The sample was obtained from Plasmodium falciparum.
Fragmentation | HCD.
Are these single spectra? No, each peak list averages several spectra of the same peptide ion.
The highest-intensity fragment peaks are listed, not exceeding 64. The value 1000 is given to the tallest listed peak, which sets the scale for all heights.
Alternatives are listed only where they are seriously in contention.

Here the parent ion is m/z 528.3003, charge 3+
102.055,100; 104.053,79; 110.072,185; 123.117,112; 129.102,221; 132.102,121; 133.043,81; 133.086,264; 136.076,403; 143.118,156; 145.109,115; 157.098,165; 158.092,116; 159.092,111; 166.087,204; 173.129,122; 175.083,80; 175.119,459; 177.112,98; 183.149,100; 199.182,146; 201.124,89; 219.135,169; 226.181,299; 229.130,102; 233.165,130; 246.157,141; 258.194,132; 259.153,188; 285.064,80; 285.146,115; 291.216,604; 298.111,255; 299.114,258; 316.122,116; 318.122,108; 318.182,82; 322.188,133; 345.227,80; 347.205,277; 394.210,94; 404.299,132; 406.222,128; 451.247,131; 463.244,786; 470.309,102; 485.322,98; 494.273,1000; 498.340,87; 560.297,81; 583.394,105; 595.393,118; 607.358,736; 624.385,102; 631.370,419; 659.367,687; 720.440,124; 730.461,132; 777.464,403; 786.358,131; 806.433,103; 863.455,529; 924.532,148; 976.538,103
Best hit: (itraq4)-NFGPVFGLLFTAR, 99%
Calculated mass: 1581.8789 Da; Explained intensity: 51%; Residues the ladder does not order: none
Labelled peaks:
145.109  intact tag
158.092  y(1)-NH3
175.119  y(1)
229.130  y(2)-NH3
246.157  y(2)
259.153  b(1)
318.182  int FGL
347.205  y(3)
406.222  b(2)
463.244  b(3)
494.273  y(4)
560.297  b(4)
607.358  y(5)
631.370  a(5)
659.367  b(5)
720.440  y(6)
777.464  y(7)
806.433  b(6)
863.455  b(7)
924.532  y(8)
976.538  b(8)